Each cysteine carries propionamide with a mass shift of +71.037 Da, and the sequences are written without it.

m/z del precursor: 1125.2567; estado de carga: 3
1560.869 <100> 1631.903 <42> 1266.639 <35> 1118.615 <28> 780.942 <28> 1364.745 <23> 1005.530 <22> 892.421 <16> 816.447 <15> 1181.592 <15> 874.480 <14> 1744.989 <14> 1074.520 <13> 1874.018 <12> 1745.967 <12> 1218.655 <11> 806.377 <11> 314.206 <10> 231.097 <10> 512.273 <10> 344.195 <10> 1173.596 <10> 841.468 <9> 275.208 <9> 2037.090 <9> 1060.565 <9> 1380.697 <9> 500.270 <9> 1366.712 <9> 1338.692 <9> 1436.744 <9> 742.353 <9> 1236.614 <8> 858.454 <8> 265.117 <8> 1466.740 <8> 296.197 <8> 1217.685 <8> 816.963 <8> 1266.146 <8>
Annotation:
275.208	y2 +KK
874.480	y7
1005.530	y8 +M
1118.615	y9 +L
1217.685	y10 +V
1364.745	y11 +F
1560.869	y13 +PV
780.942	y13++
1631.903	y14 +A
816.447	y14++
1744.989	y15 +I
1874.018	y16 +E
2037.090	y17 +Y
314.206	b3 +IVT
858.454	b8
1236.614	b11 +SQY
1060.565	y18-H2O++
296.197	b3-H2O
512.273	b5-H2O
231.097	internal TE
265.117	internal YT
344.195	internal PVF
Shortlist:
1. IVTESLNTSQYTYEIAPVFVLMEEEVLKK	99%
Calculated mass: 3372.7415 Da; Error: +2.0 ppm; Bonds covered: 14 of 28; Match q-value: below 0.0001; Protein match: Cysteine sulfinic acid decarboxylase (CSAD, A0AAA9T8U5); Taxon: Bos taurus

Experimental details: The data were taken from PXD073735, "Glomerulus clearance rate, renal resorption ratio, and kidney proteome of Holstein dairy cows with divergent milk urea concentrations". Organism(s): Bos taurus. Experimental condition: strain: German Holstein; material: kidney cortex and medulla; medium: total mixed ration, 15% crude protein. Peptides were generated by digestion with trypsin. Spectra were acquired on Q Exactive HF.